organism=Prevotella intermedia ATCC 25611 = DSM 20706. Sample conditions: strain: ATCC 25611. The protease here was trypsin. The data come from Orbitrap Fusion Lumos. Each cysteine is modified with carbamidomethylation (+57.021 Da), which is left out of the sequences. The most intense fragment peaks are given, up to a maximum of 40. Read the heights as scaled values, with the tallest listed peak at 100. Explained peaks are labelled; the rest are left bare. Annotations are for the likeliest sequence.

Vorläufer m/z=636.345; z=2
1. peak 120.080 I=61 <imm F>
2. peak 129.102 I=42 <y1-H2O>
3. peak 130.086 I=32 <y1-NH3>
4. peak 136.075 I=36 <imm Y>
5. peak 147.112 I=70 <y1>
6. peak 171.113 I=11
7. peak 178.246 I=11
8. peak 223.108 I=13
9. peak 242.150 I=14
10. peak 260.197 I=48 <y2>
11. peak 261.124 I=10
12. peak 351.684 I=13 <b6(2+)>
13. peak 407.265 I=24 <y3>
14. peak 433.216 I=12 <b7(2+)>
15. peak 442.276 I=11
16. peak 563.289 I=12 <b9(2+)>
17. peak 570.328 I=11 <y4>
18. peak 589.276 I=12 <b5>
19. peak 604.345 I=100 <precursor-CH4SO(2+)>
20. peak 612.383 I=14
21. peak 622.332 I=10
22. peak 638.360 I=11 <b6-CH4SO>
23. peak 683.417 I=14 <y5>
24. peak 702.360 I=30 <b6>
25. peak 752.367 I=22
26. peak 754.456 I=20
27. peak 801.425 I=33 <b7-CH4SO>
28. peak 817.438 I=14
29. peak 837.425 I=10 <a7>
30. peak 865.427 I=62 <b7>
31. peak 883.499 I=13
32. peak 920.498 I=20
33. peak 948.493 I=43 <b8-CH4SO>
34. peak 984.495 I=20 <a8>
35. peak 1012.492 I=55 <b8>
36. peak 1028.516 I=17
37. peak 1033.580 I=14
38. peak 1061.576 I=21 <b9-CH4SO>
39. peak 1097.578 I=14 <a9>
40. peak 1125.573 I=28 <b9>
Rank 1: GRDM(+15.99)ILYFLK, 0.99
Modifications: oxidation on M4 | Elemental formula: C59H94N14O15S | Monoisotopic mass: 1270.6744 Da | Explained intensity: 79% | Bonds covered: 5 of 9 | Residues whose order the peaks leave open: G1-I5
Probably co-isolated: VAAFEAAGIPVAR (2+, m/z 636.36): b2 171.11, b3 242.15, y4 442.28, y6 612.38, y8 754.46, y9 883.50